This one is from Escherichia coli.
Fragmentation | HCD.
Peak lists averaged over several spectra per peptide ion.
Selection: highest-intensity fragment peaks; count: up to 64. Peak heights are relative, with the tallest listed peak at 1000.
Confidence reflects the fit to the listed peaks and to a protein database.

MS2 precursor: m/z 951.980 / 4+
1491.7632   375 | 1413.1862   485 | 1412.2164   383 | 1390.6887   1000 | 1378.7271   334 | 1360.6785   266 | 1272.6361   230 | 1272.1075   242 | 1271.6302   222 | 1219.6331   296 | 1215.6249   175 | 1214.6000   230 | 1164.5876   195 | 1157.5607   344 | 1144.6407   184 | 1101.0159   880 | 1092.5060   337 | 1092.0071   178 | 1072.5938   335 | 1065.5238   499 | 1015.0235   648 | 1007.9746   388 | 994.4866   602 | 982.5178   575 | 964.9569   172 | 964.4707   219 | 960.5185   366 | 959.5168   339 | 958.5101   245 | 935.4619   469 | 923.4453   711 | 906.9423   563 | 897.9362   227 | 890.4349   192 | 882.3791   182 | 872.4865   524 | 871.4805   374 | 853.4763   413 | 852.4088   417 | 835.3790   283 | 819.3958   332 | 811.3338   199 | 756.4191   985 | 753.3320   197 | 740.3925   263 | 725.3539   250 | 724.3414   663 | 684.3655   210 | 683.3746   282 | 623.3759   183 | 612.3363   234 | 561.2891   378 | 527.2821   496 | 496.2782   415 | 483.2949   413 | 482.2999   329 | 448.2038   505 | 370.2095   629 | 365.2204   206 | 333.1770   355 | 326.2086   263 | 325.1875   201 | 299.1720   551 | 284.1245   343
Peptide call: GQIAIEAGLEPLADLLWSDPSHTPEVAAAQYIDADK (confident)
Calculated monoisotopic mass: 3803.8894 Da; Intensity explained: 55%; Backbone bonds with an ion: 24 of 35; Residues the ladder does not order: G1-I3, P11-A13, P20-T23, P24-E25, A34-K36
Fragment ions: b3 (299.17); y3 (333.18); b4 (370.21); y4 (448.20); b5 (483.29); y5 (561.29); b6 (612.34); int PLADLL (623.38); b7 (683.37); y6 (724.34); y6 isotope (725.35); b8 (740.39); y7-NH3 (835.38); y7 (852.41); b9 (853.48); y17-H2O++ (897.94); y17++ (906.94); y8 (923.45); y18++ (964.47); y18++ isotope (964.96); b10 (982.52); y9 (994.49); y19++ (1007.97); y10 (1065.52); y20-H2O++ (1092.01); y20-NH3++ (1092.51); y20++ (1101.02); y11 (1164.59); y23++ (1271.63); b14 (1378.73); y13 (1390.69); y26++ (1412.22)